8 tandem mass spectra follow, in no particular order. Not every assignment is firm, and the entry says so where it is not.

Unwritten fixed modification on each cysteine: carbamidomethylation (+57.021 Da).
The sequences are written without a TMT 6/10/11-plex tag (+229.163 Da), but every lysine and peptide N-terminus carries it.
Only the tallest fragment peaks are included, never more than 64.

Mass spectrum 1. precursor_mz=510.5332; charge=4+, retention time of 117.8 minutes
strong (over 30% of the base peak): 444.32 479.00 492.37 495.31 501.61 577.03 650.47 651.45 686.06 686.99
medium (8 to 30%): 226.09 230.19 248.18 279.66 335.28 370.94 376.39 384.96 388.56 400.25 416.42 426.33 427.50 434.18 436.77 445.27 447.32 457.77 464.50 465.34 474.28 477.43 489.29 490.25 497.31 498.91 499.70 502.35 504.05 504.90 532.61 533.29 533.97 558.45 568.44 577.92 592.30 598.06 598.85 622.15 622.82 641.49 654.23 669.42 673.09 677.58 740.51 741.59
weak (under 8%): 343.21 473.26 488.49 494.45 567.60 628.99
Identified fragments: y2 532.61 | y3 669.42 | b2 464.50 | b9^2+ 622.15 | b10^2+ 686.06
Candidates:
- SFNYSSVLDQHKR: uncertain

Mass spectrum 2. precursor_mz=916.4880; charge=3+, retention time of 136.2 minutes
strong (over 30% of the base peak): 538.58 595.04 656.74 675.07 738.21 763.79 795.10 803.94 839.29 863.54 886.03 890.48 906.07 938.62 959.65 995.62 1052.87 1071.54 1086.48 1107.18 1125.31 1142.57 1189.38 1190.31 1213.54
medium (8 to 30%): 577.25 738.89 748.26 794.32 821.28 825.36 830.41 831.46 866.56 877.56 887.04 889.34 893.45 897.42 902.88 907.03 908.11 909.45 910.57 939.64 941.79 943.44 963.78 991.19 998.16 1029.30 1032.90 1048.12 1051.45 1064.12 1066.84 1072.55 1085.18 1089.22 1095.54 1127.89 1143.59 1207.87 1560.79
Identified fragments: y7 830.41 | y8 943.44 | y9 1071.54 | y10 1142.57 | b6 825.36 | b7 938.62 | b8^2+ 538.58 | b9^2+ 595.04 | b10^2+ 675.07 | b14^2+ 839.29 | b15^2+ 902.88 | b16^2+ 959.65 | b20^2+ 1189.38 | b7 13C 939.64 | y9 13C 1072.55 | y10 13C 1143.59
Candidates:
- SPNPSLLHLCGSLAQLACVEPVR: probable
Share of listed intensity explained: 28%

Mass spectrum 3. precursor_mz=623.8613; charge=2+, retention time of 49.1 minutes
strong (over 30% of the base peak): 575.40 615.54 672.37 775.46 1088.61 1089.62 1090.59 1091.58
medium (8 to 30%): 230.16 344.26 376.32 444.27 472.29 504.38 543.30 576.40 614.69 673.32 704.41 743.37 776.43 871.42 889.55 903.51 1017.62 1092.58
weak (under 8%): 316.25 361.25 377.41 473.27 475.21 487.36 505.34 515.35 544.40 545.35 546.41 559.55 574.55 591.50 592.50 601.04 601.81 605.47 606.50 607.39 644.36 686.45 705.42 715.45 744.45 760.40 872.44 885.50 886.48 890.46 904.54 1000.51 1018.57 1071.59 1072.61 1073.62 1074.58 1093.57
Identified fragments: y1 376.32 | y2 504.38 | y3 575.40 | y4 704.41 | y5 775.46 | y6 903.51 | b1 344.26 | b2 472.29 | b3 543.30 | b4 672.37 | b5 743.37 | b6 871.42 | y2-NH3 487.36 | y4-H2O 686.45 | y6-H2O 885.50 | y6-NH3 886.48 | a1 316.25 | a2 444.27 | a3 515.35 | a4 644.36 | a5 715.45 | precursor-H2O^2+ 614.69 | y1 13C 377.41 | b2 13C 473.27 | y2 13C 505.34 | b3 13C 544.40 | y3 13C 576.40 | b4 13C 673.32 | y4 13C 705.42 | b5 13C 744.45 | y5 13C 776.43 | b6 13C 872.44 | y6 13C 904.54
Candidates:
- NQAEAQK: secure
Share of listed intensity explained: 52%

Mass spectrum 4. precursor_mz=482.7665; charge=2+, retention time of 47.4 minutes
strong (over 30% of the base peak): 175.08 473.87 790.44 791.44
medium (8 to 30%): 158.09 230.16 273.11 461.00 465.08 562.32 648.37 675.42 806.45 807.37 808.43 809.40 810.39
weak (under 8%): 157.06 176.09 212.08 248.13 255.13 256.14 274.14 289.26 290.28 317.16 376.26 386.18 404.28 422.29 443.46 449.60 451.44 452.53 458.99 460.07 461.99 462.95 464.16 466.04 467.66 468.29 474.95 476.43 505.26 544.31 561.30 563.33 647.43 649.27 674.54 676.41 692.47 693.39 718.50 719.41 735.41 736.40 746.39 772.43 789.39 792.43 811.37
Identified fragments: y1 175.08 | y5 561.30 | y6 648.37 | b1 317.16 | b2 404.28 | b3 461.00 | b6 790.44 | y1-NH3 158.09 | b6-H2O 772.43 | precursor-H2O^2+ 473.87 | b3 13C 461.99 | y6 13C 649.27 | b6 13C 791.44
Candidates:
- SSGLSER: uncertain
- SSSDLAR: outside chance

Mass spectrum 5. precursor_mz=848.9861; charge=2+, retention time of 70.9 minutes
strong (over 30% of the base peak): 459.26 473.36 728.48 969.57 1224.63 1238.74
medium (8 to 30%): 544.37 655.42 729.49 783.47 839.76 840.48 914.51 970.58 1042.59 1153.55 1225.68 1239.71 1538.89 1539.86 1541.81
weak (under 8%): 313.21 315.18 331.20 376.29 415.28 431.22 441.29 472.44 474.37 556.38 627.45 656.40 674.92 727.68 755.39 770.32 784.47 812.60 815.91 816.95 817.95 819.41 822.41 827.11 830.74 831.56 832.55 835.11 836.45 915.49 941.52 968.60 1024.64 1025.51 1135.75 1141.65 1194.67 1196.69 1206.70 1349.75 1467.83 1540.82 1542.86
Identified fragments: y1 376.29 | y2 473.36 | y3 544.37 | y5 728.48 | y7 914.51 | y8 1042.59 | y9 1141.65 | y10 1238.74 | b1 331.20 | b2 459.26 | b3 556.38 | b4 655.42 | b5 783.47 | b7 969.57 | b9 1153.55 | b10 1224.63 | y8-H2O 1024.64 | y8-NH3 1025.51 | y11-NH3 1349.75 | b2-H2O 441.29 | b6-H2O 822.41 | b9-H2O 1135.75 | b10-H2O 1206.70 | a2 431.22 | a4 627.45 | a5 755.39 | a7 941.52 | a10 1196.69 | precursor-H2O^2+ 839.76 | y2 13C 474.37 | b4 13C 656.40 | y5 13C 729.49 | b5 13C 784.47 | y7 13C 915.49 | b7 13C 970.58 | b10 13C 1225.68 | y10 13C 1239.71
Candidates:
- TQPVQGEPSAPK: secure
Share of listed intensity explained: 82%

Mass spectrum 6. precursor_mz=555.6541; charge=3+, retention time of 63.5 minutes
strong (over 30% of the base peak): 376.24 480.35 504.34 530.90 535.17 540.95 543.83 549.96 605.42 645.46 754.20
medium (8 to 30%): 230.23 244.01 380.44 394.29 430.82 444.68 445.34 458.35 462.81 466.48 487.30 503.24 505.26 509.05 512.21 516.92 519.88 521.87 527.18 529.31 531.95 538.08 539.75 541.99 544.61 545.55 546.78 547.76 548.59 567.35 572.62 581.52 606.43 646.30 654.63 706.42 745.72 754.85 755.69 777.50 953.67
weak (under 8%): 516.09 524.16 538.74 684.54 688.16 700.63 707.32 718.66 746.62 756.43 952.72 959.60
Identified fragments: y1 376.24 | y2 504.34 | y3 605.42 | y4 706.42 | y5 777.50 | b4 700.63 | b5^2+ 394.29 | b6^2+ 444.68 | b7 959.60 | b7^2+ 480.35 | b8^2+ 530.90 | b9^2+ 581.52 | b10^2+ 645.46 | y2-NH3 487.30 | precursor-H2O^3+ 549.96 | y2 13C 505.26 | y3 13C 606.43 | y4 13C 707.32
Candidates:
- RWGASTATTQK: secure
Share of listed intensity explained: 42%

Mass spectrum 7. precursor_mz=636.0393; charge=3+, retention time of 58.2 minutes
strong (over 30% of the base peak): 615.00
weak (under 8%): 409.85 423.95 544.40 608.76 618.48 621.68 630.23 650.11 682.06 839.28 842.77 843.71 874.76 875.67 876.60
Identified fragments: y3 544.40 | y4 615.00 | b4^2+ 423.95 | b10^2+ 682.06
Candidates:
- ATSKPM(ox)GGSAPAK: probable
Share of listed intensity explained: 83%

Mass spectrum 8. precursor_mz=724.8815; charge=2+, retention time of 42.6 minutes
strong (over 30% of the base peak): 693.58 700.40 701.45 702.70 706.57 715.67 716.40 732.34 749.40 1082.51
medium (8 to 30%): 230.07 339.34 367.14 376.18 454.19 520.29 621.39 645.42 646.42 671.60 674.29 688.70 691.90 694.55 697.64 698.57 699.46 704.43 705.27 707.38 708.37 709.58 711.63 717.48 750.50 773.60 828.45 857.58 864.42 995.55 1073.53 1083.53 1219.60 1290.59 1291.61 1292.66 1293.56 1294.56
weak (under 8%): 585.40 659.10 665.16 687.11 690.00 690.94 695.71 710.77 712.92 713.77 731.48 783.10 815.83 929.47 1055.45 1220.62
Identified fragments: y1 376.18 | y3 520.29 | y4 621.39 | y5 749.40 | y6 864.42 | y7 995.55 | y8 1082.51 | b1 367.14 | b2 454.19 | b3 585.40 | b4 700.40 | b5 828.45 | b6 929.47 | b8 1073.53 | y5-H2O 731.48 | y5-NH3 732.34 | b8-H2O 1055.45 | a1 339.34 | precursor-H2O^2+ 715.67 | b4 13C 701.45 | y5 13C 750.50 | y8 13C 1083.53
Candidates:
- HSMDQTGSK: secure
Share of listed intensity explained: 45%

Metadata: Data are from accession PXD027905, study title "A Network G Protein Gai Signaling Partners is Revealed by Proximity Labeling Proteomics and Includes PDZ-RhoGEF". Species of origin: Homo sapiens. Peptides were produced with trypsin as the protease. Spectra from Orbitrap Fusion, fragmentation method CID. Low-resolution MS/MS; allow 0.5 m/z on fragment masses.